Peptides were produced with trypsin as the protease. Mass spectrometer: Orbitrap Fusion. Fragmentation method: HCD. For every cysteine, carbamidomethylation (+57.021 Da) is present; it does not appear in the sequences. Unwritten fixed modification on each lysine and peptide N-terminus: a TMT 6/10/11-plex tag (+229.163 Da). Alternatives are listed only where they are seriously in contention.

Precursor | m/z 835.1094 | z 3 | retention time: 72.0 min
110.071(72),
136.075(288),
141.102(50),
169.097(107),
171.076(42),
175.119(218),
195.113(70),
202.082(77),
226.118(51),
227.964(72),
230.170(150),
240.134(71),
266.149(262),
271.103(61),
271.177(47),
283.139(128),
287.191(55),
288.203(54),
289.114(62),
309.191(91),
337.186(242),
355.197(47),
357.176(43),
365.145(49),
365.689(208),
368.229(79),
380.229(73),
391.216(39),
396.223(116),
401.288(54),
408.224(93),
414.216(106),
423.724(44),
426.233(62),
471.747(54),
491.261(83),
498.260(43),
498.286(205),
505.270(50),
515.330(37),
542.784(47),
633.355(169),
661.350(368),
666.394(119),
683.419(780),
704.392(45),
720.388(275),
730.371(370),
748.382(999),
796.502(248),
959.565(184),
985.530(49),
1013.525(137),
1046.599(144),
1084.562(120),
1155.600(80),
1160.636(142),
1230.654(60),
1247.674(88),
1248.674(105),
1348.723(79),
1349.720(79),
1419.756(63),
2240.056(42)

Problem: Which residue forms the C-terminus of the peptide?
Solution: That is arginine (R).

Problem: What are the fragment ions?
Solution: 136.075 Y immonium, 141.102 internal PA-CO, 169.097 internal PA, 175.119 y_1, 195.113 internal PP, 202.082 internal SN, 230.170 tag ion, 240.134 internal PAA, 266.149 internal PPA, 271.103 internal SNS-H2O, 271.177 y_2-NH3, 283.139 internal PAN, 287.191 b_1, 288.203 y_2, 289.114 internal SNS, 337.186 internal PPAA, 365.145 internal NYS, 396.223 internal LPAN, 401.288 y_3, 408.224 internal PPAAA, 498.286 b_3, 515.330 y_4, 633.355 a_4, 661.350 b_4, 666.394 y_6-NH3, 683.419 y_6, 720.388 a_5, 730.371 b_5-H2O, 748.382 b_5, 796.502 y_7, 959.565 y_8, 985.530 a_8, 1013.525 b_8, 1046.599 y_9, 1084.562 b_9, 1155.600 b_10, 1160.636 y_10, 1230.654 y_11-NH3, 1247.674 y_11, 1248.674 y_11 isotope, 1348.723 y_12, 1349.720 y_12 isotope, 1419.756 y_13

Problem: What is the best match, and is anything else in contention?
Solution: GPNYSPPAAATSNSYLPANILR - firm, 99%

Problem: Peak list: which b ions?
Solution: b1, b3, b4, b5, b8, b9 and b10.

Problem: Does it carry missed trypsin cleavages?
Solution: There are none.

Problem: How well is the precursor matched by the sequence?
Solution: The theoretical value, m/z 835.1096, yields a relative error of -0.2 ppm.

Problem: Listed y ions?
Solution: y1, y2, y3, y4, y6, y7, y8, y9, y10, y11, y12 and y13.